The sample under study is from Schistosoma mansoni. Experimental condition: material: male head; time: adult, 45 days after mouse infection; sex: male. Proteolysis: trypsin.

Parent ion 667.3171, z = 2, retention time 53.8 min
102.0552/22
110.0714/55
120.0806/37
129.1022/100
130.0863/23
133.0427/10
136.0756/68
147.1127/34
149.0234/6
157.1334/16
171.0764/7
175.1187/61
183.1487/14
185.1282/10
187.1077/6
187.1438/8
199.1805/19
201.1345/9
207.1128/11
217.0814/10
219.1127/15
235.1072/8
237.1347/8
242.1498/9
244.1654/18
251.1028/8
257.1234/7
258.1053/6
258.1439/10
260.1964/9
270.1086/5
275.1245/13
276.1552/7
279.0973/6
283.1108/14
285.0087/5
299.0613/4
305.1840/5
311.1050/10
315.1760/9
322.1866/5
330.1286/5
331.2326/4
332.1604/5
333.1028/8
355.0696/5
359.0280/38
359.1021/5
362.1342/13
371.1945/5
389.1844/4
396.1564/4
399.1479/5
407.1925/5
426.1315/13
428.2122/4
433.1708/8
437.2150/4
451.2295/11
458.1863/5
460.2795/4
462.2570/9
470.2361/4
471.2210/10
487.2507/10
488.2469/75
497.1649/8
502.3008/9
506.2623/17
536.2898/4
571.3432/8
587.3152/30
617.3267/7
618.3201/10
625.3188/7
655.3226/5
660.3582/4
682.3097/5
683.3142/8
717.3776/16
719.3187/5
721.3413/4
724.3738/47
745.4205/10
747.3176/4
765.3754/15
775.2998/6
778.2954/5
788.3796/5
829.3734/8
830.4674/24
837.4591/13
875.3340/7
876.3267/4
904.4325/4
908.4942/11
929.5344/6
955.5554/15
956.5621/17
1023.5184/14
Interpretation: M(+15.99)YDALHVPTDR (0.99)
Mods: oxidation on M1; Chemical formula: C57H88N16O19S; Calculated monoisotopic mass: 1332.6132 Da; Bonds covered: 7 of 10; Observed mass: 1332.620 Da; Stretches of unproven order: M1-Y2, P8-D10
Annotation: 110.07 Imm-H; 136.08 Imm-Y; 175.12 y1; 283.11 a2; 311.11 b2; 322.19 internal ALH; 362.13 b3-CH4SO; 426.13 b3; 433.17 b4-CH4SO; 437.22 internal DALH; 470.24 y4-H2O; 471.22 y4-NH3; 488.25 y4; 497.16 b4; 587.32 y5; 683.31 b6-CH4SO; 719.32 a6; 724.37 y6; 747.32 b6; 837.46 y7; 908.49 y8; 1023.52 y9
Probable co-eluting peptide: C(+57.02)TDPIKDVVER/2 at m/z 666.34, with 502.30 y4; 617.33 y5; 745.42 y6; 955.56 y8